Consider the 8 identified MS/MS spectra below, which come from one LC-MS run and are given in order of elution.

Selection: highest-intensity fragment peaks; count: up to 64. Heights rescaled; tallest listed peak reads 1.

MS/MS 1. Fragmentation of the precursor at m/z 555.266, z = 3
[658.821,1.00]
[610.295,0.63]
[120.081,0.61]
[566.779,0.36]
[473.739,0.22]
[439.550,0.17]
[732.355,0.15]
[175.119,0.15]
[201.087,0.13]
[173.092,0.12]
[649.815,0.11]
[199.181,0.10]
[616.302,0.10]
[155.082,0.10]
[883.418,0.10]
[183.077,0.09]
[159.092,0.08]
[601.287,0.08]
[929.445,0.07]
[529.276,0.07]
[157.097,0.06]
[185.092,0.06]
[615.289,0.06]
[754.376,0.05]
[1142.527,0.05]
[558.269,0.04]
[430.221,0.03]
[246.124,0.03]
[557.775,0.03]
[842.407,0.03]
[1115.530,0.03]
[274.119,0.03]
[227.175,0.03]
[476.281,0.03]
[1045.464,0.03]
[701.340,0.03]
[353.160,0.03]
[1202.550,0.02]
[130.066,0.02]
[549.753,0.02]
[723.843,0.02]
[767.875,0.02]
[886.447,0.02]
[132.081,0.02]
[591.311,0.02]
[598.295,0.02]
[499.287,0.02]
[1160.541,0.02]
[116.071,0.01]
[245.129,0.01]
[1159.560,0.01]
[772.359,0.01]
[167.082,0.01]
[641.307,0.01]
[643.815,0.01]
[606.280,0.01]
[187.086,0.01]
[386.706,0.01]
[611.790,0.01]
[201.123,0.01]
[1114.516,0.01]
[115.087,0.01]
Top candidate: EAFPSWSSRSPQER (99%)
Modified residues: none
Annotated peaks:
[658.821,1.00] "y11^2"
[610.295,0.63] "y10^2"
[120.081,0.61] "F immonium"
[566.779,0.36] "y9^2"
[473.739,0.22] "y8^2"
[439.550,0.17] "y11^3"
[732.355,0.15] "y12^2"
[175.119,0.15] "y1"
[201.087,0.13] "b2"
[173.092,0.12] "a2"
[649.815,0.11] "y11-H2O^2"
[199.181,0.10] "?"
[616.302,0.10] "y5"
[155.082,0.10] "?"
[883.418,0.10] "?"
[183.077,0.09] "b2-H2O"
[159.092,0.08] "W immonium"
[601.287,0.08] "y10-H2O^2"
[929.445,0.07] "y8-NH3"
[529.276,0.07] "y4"
[157.097,0.06] "PS-CO internal"
[185.092,0.06] "PS internal"
[615.289,0.06] "?"
[754.376,0.05] "?"
[1142.527,0.05] "?"
[558.269,0.04] "y9-NH3^2"
[430.221,0.03] "y7^2"
[246.124,0.03] "SW-CO internal"
[557.775,0.03] "y9-H2O^2"
[842.407,0.03] "y7-NH3"
[1115.530,0.03] "y9-NH3"
[274.119,0.03] "SW internal"
[227.175,0.03] "?"
[476.281,0.03] "?"
[1045.464,0.03] "?"
[701.340,0.03] "PSWSSR internal"
[353.160,0.03] "?"
[1202.550,0.02] "y10-NH3"
[130.066,0.02] "?"
[549.753,0.02] "?"
[723.843,0.02] "y12-NH3^2"
[767.875,0.02] "y13^2"
[886.447,0.02] "?"
[132.081,0.02] "?"
[591.311,0.02] "?"
[598.295,0.02] "y5-H2O"
[499.287,0.02] "?"
[1160.541,0.02] "?"
[116.071,0.01] "?"
[245.129,0.01] "FP internal"
[1159.560,0.01] "?"
[772.359,0.01] "?"
[167.082,0.01] "PS-H2O internal"
[641.307,0.01] "?"
[643.815,0.01] "?"
[606.280,0.01] "?"
[187.086,0.01] "?"
[386.706,0.01] "y6^2"
[611.790,0.01] "?"
[201.123,0.01] "?"
[1114.516,0.01] "?"
[115.087,0.01] "?"

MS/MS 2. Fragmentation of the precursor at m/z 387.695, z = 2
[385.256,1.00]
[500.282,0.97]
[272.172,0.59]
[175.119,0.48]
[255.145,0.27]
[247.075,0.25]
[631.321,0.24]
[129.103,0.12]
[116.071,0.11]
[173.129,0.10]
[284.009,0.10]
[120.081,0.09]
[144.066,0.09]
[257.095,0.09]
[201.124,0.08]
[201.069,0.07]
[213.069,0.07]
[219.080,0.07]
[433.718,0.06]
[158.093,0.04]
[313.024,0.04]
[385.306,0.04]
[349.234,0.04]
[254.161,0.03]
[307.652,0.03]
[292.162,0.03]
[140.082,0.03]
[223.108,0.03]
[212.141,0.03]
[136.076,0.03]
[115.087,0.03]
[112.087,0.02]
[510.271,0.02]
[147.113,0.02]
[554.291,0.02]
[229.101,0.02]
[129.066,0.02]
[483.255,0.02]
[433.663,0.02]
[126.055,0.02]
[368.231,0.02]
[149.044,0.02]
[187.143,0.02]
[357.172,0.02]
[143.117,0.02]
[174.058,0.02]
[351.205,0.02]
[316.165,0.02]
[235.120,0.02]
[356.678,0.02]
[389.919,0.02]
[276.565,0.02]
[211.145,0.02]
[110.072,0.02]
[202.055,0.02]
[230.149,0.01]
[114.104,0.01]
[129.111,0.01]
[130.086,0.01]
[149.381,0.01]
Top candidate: [Acetyl]-TMDIPR (99%)
Modified residues: acetylation on the N-terminus
Annotated peaks:
[385.256,1.00] "y3"
[500.282,0.97] "y4"
[272.172,0.59] "y2"
[175.119,0.48] "y1"
[255.145,0.27] "y2-NH3"
[247.075,0.25] "MD internal"
[631.321,0.24] "y5"
[129.103,0.12] "?"
[116.071,0.11] "a1"
[173.129,0.10] "?"
[284.009,0.10] "?"
[120.081,0.09] "?"
[144.066,0.09] "b1"
[257.095,0.09] "b2-H2O"
[201.124,0.08] "?"
[201.069,0.07] "?"
[213.069,0.07] "?"
[219.080,0.07] "MD-CO internal"
[433.718,0.06] "?"
[158.093,0.04] "y1-NH3"
[313.024,0.04] "?"
[385.306,0.04] "?"
[349.234,0.04] "?"
[254.161,0.03] "y2-H2O"
[307.652,0.03] "y5-NH3^2"
[292.162,0.03] "?"
[140.082,0.03] "?"
[223.108,0.03] "?"
[212.141,0.03] "?"
[136.076,0.03] "?"
[115.087,0.03] "?"
[112.087,0.02] "R-NH3 immonium"
[510.271,0.02] "?"
[147.113,0.02] "?"
[554.291,0.02] "?"
[229.101,0.02] "?"
[129.066,0.02] "?"
[483.255,0.02] "y4-NH3"
[433.663,0.02] "?"
[126.055,0.02] "?"
[368.231,0.02] "y3-NH3"
[149.044,0.02] "?"
[187.143,0.02] "?"
[357.172,0.02] "?"
[143.117,0.02] "?"
[174.058,0.02] "?"
[351.205,0.02] "?"
[316.165,0.02] "y5^2"
[235.120,0.02] "?"
[356.678,0.02] "?"
[389.919,0.02] "?"
[276.565,0.02] "?"
[211.145,0.02] "IP internal"
[110.072,0.02] "?"
[202.055,0.02] "?"
[230.149,0.01] "?"
[114.104,0.01] "?"
[129.111,0.01] "?"
[130.086,0.01] "?"
[149.381,0.01] "?"

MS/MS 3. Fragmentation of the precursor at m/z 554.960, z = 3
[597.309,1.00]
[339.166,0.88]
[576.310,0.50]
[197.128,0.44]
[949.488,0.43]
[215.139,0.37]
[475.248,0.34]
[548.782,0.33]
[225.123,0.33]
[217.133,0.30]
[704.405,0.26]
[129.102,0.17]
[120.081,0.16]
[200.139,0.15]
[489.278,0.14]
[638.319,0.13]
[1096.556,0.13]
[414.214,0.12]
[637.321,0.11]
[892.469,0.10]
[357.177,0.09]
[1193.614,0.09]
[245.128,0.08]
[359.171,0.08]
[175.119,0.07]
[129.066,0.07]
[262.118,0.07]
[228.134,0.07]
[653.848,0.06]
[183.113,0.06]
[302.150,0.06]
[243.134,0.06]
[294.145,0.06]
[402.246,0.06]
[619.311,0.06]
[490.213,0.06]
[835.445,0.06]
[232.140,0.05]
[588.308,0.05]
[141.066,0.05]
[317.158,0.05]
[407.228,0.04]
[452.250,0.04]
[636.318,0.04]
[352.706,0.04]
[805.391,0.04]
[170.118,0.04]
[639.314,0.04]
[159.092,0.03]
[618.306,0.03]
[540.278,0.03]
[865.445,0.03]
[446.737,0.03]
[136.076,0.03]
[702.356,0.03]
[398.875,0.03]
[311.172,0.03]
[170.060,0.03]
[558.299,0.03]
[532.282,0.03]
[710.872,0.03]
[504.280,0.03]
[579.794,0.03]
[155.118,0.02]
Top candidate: ELNLPFGGMKSSGIGR (99%)
Modified residues: none
Annotated peaks:
[597.309,1.00] "y12^2"
[339.166,0.88] "b3-H2O"
[576.310,0.50] "y6"
[197.128,0.44] "?"
[949.488,0.43] "y10"
[215.139,0.37] "a2"
[475.248,0.34] "y10^2"
[548.782,0.33] "y11^2"
[225.123,0.33] "b2-H2O"
[217.133,0.30] "PF-CO internal"
[704.405,0.26] "y7"
[129.102,0.17] "?"
[120.081,0.16] "F immonium"
[200.139,0.15] "LN-CO internal"
[489.278,0.14] "y5"
[638.319,0.13] "?"
[1096.556,0.13] "y11"
[414.214,0.12] "?"
[637.321,0.11] "?"
[892.469,0.10] "y9"
[357.177,0.09] "b3"
[1193.614,0.09] "y12"
[245.128,0.08] "PF internal"
[359.171,0.08] "PFGG internal"
[175.119,0.07] "y1"
[129.066,0.07] "?"
[262.118,0.07] "FGG internal"
[228.134,0.07] "LN internal"
[653.848,0.06] "y13^2"
[183.113,0.06] "?"
[302.150,0.06] "PFG internal"
[243.134,0.06] "b2"
[294.145,0.06] "?"
[402.246,0.06] "y4"
[619.311,0.06] "?"
[490.213,0.06] "PFGGM internal"
[835.445,0.06] "y8"
[232.140,0.05] "y2"
[588.308,0.05] "y12-H2O^2"
[141.066,0.05] "?"
[317.158,0.05] "?"
[407.228,0.04] "?"
[452.250,0.04] "b4-H2O"
[636.318,0.04] "?"
[352.706,0.04] "y7^2"
[805.391,0.04] "?"
[170.118,0.04] "?"
[639.314,0.04] "?"
[159.092,0.03] "?"
[618.306,0.03] "PFGGMK internal"
[540.278,0.03] "?"
[865.445,0.03] "?"
[446.737,0.03] "y9^2"
[136.076,0.03] "?"
[702.356,0.03] "y14-NH3^2"
[398.875,0.03] "?"
[311.172,0.03] "?"
[170.060,0.03] "?"
[558.299,0.03] "y6-H2O"
[532.282,0.03] "?"
[710.872,0.03] "y14^2"
[504.280,0.03] "?"
[579.794,0.03] "?"
[155.118,0.02] "?"

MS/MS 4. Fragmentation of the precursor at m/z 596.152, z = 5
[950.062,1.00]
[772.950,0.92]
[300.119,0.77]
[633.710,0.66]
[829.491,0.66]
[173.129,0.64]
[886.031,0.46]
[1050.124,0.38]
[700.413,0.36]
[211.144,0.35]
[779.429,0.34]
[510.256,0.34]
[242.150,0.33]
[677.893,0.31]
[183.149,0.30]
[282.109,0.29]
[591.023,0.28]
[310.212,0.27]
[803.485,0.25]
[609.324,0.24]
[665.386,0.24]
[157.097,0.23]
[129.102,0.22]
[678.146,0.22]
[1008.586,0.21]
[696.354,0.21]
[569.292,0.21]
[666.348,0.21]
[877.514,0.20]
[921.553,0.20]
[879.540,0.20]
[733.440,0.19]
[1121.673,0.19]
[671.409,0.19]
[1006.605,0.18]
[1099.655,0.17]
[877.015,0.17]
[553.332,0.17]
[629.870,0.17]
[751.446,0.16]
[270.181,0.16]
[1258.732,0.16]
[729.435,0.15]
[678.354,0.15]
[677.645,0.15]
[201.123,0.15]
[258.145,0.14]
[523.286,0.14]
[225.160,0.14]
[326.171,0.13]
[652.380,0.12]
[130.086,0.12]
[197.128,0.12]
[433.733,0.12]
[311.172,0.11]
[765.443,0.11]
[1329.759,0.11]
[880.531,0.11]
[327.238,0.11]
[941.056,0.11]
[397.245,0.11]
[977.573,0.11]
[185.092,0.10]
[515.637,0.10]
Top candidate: VGIPSDPLVSIGALISKAHLEKVRSYVK (99%)
Modified residues: none
Annotated peaks:
[950.062,1.00] "y17^2"
[772.950,0.92] "y13^2"
[300.119,0.77] "PSD internal"
[633.710,0.66] "y17^3"
[829.491,0.66] "y14^2"
[173.129,0.64] "SI-CO internal"
[886.031,0.46] "y15^2"
[1050.124,0.38] "y19^2"
[700.413,0.36] "y19^3"
[211.144,0.35] "IP internal"
[779.429,0.34] "b8"
[510.256,0.34] "PSDPL internal"
[242.150,0.33] "IGA internal"
[677.893,0.31] "?"
[183.149,0.30] "IP-CO internal"
[282.109,0.29] "PSD-H2O internal"
[591.023,0.28] "y15^3"
[310.212,0.27] "PLV internal"
[803.485,0.25] "y22^3"
[609.324,0.24] "PSDPLV internal"
[665.386,0.24] "y11^2"
[157.097,0.23] "b2"
[129.102,0.22] "a2"
[678.146,0.22] "?"
[1008.586,0.21] "y8"
[696.354,0.21] "?"
[569.292,0.21] "b6"
[666.348,0.21] "b7"
[877.514,0.20] "y15-NH3^2"
[921.553,0.20] "y16^2"
[879.540,0.20] "y7"
[733.440,0.19] "y20^3"
[1121.673,0.19] "y9"
[671.409,0.19] "y18^3"
[1006.605,0.18] "y18^2"
[1099.655,0.17] "y20^2"
[877.015,0.17] "?"
[553.332,0.17] "y14^3"
[629.870,0.17] "y10^2"
[751.446,0.16] "y6"
[270.181,0.16] "b3"
[1258.732,0.16] "y10"
[729.435,0.15] "y12^2"
[678.354,0.15] "?"
[677.645,0.15] "?"
[201.123,0.15] "SI internal"
[258.145,0.14] "EK internal"
[523.286,0.14] "?"
[225.160,0.14] "?"
[326.171,0.13] "DPL internal"
[652.380,0.12] "y5"
[130.086,0.12] "y1-NH3"
[197.128,0.12] "?"
[433.733,0.12] "?"
[311.172,0.11] "?"
[765.443,0.11] "?"
[1329.759,0.11] "y11"
[880.531,0.11] "?"
[327.238,0.11] "?"
[941.056,0.11] "y17-H2O^2"
[397.245,0.11] "PLVS internal"
[977.573,0.11] "?"
[185.092,0.10] "PS internal"
[515.637,0.10] "y13^3"

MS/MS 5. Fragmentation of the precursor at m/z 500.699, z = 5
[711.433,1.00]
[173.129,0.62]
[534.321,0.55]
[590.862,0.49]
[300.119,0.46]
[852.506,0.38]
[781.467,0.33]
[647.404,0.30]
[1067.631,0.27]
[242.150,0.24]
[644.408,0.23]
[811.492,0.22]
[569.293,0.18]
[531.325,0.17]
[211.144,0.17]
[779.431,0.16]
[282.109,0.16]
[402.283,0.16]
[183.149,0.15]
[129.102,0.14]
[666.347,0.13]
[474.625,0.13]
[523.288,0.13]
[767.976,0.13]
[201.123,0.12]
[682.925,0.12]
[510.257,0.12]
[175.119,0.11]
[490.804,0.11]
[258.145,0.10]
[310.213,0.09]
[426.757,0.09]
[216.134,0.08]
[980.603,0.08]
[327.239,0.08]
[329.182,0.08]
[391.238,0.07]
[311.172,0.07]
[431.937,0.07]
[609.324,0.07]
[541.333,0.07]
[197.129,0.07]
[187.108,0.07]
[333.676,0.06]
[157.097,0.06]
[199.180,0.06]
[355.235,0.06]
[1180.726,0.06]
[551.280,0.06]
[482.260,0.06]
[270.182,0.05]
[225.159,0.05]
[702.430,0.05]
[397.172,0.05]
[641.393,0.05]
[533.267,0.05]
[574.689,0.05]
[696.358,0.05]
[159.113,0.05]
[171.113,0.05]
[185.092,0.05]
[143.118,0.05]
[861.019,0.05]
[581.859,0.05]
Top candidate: VGIPSDPLVSIGALISKAHLEKVR (99%)
Modified residues: none
Annotated peaks:
[711.433,1.00] "y13^2"
[173.129,0.62] "SI-CO internal"
[534.321,0.55] "y9^2"
[590.862,0.49] "y10^2"
[300.119,0.46] "PSD internal"
[852.506,0.38] "y7"
[781.467,0.33] "y6"
[647.404,0.30] "y11^2"
[1067.631,0.27] "y9"
[242.150,0.24] "IGA internal"
[644.408,0.23] "y5"
[811.492,0.22] "y15^2"
[569.293,0.18] "b6"
[531.325,0.17] "y4"
[211.144,0.17] "IP internal"
[779.431,0.16] "b8"
[282.109,0.16] "PSD-H2O internal"
[402.283,0.16] "y3"
[183.149,0.15] "IP-CO internal"
[129.102,0.14] "a2"
[666.347,0.13] "b7"
[474.625,0.13] "y13^3"
[523.288,0.13] "?"
[767.976,0.13] "y14^2"
[201.123,0.12] "SI internal"
[682.925,0.12] "y12^2"
[510.257,0.12] "PSDPL internal"
[175.119,0.11] "y1"
[490.804,0.11] "y8^2"
[258.145,0.10] "EK internal"
[310.213,0.09] "PLV internal"
[426.757,0.09] "y7^2"
[216.134,0.08] "SK internal"
[980.603,0.08] "y8"
[327.239,0.08] "?"
[329.182,0.08] "SIGA internal"
[391.238,0.07] "y6^2"
[311.172,0.07] "?"
[431.937,0.07] "y11^3"
[609.324,0.07] "PSDPLV internal"
[541.333,0.07] "y15^3"
[197.129,0.07] "?"
[187.108,0.07] "VS internal"
[333.676,0.06] "?"
[157.097,0.06] "b2"
[199.180,0.06] "?"
[355.235,0.06] "IGAL internal"
[1180.726,0.06] "y10"
[551.280,0.06] "b6-H2O"
[482.260,0.06] "?"
[270.182,0.05] "b3"
[225.159,0.05] "?"
[702.430,0.05] "y13-H2O^2"
[397.172,0.05] "PSDP internal"
[641.393,0.05] "?"
[533.267,0.05] "?"
[574.689,0.05] "?"
[696.358,0.05] "?"
[159.113,0.05] "VS-CO internal"
[171.113,0.05] "GI internal"
[185.092,0.05] "PS internal"
[143.118,0.05] "GI-CO internal"
[861.019,0.05] "y16^2"
[581.859,0.05] "y10-H2O^2"

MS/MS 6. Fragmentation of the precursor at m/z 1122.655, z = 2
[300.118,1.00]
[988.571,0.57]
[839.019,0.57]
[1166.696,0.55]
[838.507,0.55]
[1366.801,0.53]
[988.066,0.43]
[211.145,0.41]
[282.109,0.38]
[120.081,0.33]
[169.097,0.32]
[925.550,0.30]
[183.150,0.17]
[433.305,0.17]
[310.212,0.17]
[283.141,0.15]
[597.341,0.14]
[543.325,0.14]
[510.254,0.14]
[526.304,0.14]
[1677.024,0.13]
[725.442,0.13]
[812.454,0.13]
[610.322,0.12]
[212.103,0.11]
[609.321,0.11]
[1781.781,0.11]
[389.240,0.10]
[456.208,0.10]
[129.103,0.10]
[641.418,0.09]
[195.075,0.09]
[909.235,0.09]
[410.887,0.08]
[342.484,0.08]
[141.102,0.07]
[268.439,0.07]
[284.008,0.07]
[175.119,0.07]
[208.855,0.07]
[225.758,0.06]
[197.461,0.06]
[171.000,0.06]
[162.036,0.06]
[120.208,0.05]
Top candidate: VGIPSDPLVSIGALISKAHLEK (90%)
Modified residues: none
Annotated peaks:
[300.118,1.00] "PSD internal"
[988.571,0.57] "y19^2 13C"
[839.019,0.57] "?"
[1166.696,0.55] "y11"
[838.507,0.55] "y16^2"
[1366.801,0.53] "y13"
[988.066,0.43] "y19^2"
[211.145,0.41] "?"
[282.109,0.38] "PSD-H2O internal"
[120.081,0.33] "?"
[169.097,0.32] "?"
[925.550,0.30] "y8"
[183.150,0.17] "?"
[433.305,0.17] "?"
[310.212,0.17] "PLV internal"
[283.141,0.15] "?"
[597.341,0.14] "y5"
[543.325,0.14] "?"
[510.254,0.14] "PSDPL internal"
[526.304,0.14] "y4"
[1677.024,0.13] "?"
[725.442,0.13] "y6"
[812.454,0.13] "y7"
[610.322,0.12] "?"
[212.103,0.11] "?"
[609.321,0.11] "?"
[1781.781,0.11] "?"
[389.240,0.10] "y3"
[456.208,0.10] "?"
[129.103,0.10] "a2"
[641.418,0.09] "?"
[195.075,0.09] "?"
[909.235,0.09] "?"
[410.887,0.08] "?"
[342.484,0.08] "?"
[141.102,0.07] "?"
[268.439,0.07] "?"
[284.008,0.07] "?"
[175.119,0.07] "?"
[208.855,0.07] "?"
[225.758,0.06] "?"
[197.461,0.06] "?"
[171.000,0.06] "?"
[162.036,0.06] "?"
[120.208,0.05] "?"

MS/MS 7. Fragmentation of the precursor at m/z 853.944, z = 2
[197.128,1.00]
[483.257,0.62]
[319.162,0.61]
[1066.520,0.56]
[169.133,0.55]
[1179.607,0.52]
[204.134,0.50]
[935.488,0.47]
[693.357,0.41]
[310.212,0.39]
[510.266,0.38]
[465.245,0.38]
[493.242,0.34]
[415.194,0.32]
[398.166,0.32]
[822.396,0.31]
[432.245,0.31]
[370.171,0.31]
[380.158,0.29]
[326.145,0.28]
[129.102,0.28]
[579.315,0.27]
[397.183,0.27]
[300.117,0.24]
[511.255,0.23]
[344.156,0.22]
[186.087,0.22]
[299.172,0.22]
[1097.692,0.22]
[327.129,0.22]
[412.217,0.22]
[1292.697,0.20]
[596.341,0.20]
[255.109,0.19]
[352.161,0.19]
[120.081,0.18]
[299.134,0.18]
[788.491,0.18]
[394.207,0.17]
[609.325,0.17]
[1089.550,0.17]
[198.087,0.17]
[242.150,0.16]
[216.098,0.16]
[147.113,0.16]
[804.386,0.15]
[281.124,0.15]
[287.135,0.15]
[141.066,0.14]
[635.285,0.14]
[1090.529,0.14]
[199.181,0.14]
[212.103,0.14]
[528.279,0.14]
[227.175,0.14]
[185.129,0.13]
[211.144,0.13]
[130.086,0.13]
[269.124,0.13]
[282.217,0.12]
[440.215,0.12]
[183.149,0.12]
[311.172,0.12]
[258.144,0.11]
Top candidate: AGTNALLMLENFIDGK (99%)
Modified residues: none
Annotated peaks:
[197.128,1.00] "?"
[483.257,0.62] "?"
[319.162,0.61] "y3"
[1066.520,0.56] "y9"
[169.133,0.55] "?"
[1179.607,0.52] "y10"
[204.134,0.50] "y2"
[935.488,0.47] "y8"
[693.357,0.41] "y6"
[310.212,0.39] "?"
[510.266,0.38] "b6-H2O"
[465.245,0.38] "?"
[493.242,0.34] "?"
[415.194,0.32] "b5"
[398.166,0.32] "b5-NH3"
[822.396,0.31] "y7"
[432.245,0.31] "y4"
[370.171,0.31] "?"
[380.158,0.29] "?"
[326.145,0.28] "b4-H2O"
[129.102,0.28] "y1-H2O"
[579.315,0.27] "y5"
[397.183,0.27] "b5-H2O"
[300.117,0.24] "?"
[511.255,0.23] "b6-NH3"
[344.156,0.22] "b4"
[186.087,0.22] "NA internal"
[299.172,0.22] "NAL internal"
[1097.692,0.22] "?"
[327.129,0.22] "b4-NH3"
[412.217,0.22] "?"
[1292.697,0.20] "y11"
[596.341,0.20] "?"
[255.109,0.19] "?"
[352.161,0.19] "?"
[120.081,0.18] "F immonium"
[299.134,0.18] "?"
[788.491,0.18] "?"
[394.207,0.17] "?"
[609.325,0.17] "?"
[1089.550,0.17] "?"
[198.087,0.17] "TN-H2O internal"
[242.150,0.16] "?"
[216.098,0.16] "TN internal"
[147.113,0.16] "y1"
[804.386,0.15] "y7-H2O"
[281.124,0.15] "?"
[287.135,0.15] "TNA internal"
[141.066,0.14] "?"
[635.285,0.14] "?"
[1090.529,0.14] "?"
[199.181,0.14] "LL-CO internal"
[212.103,0.14] "b3-H2O"
[528.279,0.14] "b6"
[227.175,0.14] "LL internal"
[185.129,0.13] "AL internal"
[211.144,0.13] "?"
[130.086,0.13] "y1-NH3"
[269.124,0.13] "TNA-H2O internal"
[282.217,0.12] "?"
[440.215,0.12] "?"
[183.149,0.12] "?"
[311.172,0.12] "?"
[258.144,0.11] "?"

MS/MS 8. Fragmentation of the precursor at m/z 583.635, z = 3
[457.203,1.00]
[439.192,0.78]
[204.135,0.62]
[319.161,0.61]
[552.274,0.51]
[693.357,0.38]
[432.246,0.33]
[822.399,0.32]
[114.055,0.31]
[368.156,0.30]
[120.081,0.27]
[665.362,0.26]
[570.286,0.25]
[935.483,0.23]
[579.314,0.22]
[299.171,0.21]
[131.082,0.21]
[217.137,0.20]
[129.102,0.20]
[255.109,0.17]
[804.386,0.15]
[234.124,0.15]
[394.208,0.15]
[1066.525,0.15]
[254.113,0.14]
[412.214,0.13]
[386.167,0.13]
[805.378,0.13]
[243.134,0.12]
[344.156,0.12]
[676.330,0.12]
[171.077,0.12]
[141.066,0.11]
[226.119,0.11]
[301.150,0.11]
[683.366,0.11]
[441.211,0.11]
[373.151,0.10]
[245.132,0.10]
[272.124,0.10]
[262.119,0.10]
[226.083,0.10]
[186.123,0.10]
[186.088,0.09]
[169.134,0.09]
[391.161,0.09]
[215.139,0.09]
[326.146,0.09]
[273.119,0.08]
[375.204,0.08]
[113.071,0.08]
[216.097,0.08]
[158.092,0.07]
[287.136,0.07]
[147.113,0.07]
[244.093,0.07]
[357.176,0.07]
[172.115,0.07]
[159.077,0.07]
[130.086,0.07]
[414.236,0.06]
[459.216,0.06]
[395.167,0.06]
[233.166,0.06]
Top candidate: [Acetyl]-AGTNALLMLENFIDGK (99%)
Modified residues: acetylation on the N-terminus
Annotated peaks:
[457.203,1.00] "b5"
[439.192,0.78] "b5-H2O"
[204.135,0.62] "y2"
[319.161,0.61] "y3"
[552.274,0.51] "b6-H2O"
[693.357,0.38] "y6"
[432.246,0.33] "y4"
[822.399,0.32] "y7"
[114.055,0.31] "b1"
[368.156,0.30] "b4-H2O"
[120.081,0.27] "F immonium"
[665.362,0.26] "b7-H2O"
[570.286,0.25] "b6"
[935.483,0.23] "y8"
[579.314,0.22] "y5"
[299.171,0.21] "NAL internal"
[131.082,0.21] "GT-CO internal"
[217.137,0.20] "LM-CO internal"
[129.102,0.20] "y1-H2O"
[255.109,0.17] "GTN-H2O internal"
[804.386,0.15] "y7-H2O"
[234.124,0.15] "NF-CO internal"
[394.208,0.15] "?"
[1066.525,0.15] "y9"
[254.113,0.14] "b3-H2O"
[412.214,0.13] "?"
[386.167,0.13] "b4"
[805.378,0.13] "y7-NH3"
[243.134,0.12] "LE internal"
[344.156,0.12] "GTNA internal"
[676.330,0.12] "y6-NH3"
[171.077,0.12] "b2"
[141.066,0.11] "GT-H2O internal"
[226.119,0.11] "?"
[301.150,0.11] "y3-H2O"
[683.366,0.11] "b7"
[441.211,0.11] "?"
[373.151,0.10] "ENF-H2O internal"
[245.132,0.10] "LM internal"
[272.124,0.10] "b3"
[262.119,0.10] "NF internal"
[226.083,0.10] "EN-H2O internal"
[186.123,0.10] "y2-H2O"
[186.088,0.09] "NA internal"
[169.134,0.09] "?"
[391.161,0.09] "ENF internal"
[215.139,0.09] "LE-CO internal"
[326.146,0.09] "?"
[273.119,0.08] "GTN internal"
[375.204,0.08] "NFI internal"
[113.071,0.08] "?"
[216.097,0.08] "TN internal"
[158.092,0.07] "NA-CO internal"
[287.136,0.07] "TNA internal"
[147.113,0.07] "y1"
[244.093,0.07] "EN internal"
[357.176,0.07] "LEN internal"
[172.115,0.07] "?"
[159.077,0.07] "GT internal"
[130.086,0.07] "y1-NH3"
[414.236,0.06] "y4-H2O"
[459.216,0.06] "?"
[395.167,0.06] "?"
[233.166,0.06] "?"

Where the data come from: The sample derives from Homo sapiens. The protease here was trypsin. The data were collected using HCD fragmentation.